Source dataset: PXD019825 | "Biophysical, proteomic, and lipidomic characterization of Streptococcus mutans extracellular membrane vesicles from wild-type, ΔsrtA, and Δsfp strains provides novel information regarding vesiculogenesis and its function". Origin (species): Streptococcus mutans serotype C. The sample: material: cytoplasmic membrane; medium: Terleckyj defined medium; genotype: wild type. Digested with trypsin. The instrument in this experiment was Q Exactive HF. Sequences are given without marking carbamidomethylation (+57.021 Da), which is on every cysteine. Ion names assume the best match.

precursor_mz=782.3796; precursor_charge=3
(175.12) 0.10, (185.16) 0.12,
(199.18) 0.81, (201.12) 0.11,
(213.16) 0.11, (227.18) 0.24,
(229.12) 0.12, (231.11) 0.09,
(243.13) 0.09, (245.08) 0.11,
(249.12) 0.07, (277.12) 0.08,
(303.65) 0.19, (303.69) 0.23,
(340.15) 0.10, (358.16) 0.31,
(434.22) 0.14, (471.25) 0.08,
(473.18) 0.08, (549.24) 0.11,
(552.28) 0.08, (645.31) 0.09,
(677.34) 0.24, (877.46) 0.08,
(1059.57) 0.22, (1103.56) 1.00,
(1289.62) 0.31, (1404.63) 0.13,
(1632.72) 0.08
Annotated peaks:
175.12	y1
434.22	y3
549.24	y4
677.34	y5
877.46	y7
1103.56	y9
552.28	y9(2+)
1289.62	y10
645.31	y10(2+)
1404.63	y11
227.18	b2
471.25	b4
199.18	a2
201.12	internal-SI
229.12	internal-DL
243.13	internal-LE
245.08	internal-ED
340.15	internal-LED-H2O
358.16	internal-LED
Leading candidate: LLEDLEDLDWPESIKDMQR
Estimated confidence: 0.99
Modifications: none | Calculated mass: 2344.1257 Da | Precursor mass error: -3.7 ppm | Matched intensity: 77% | Taxon: Streptococcus mutans | Measured neutral mass: 2344.117 Da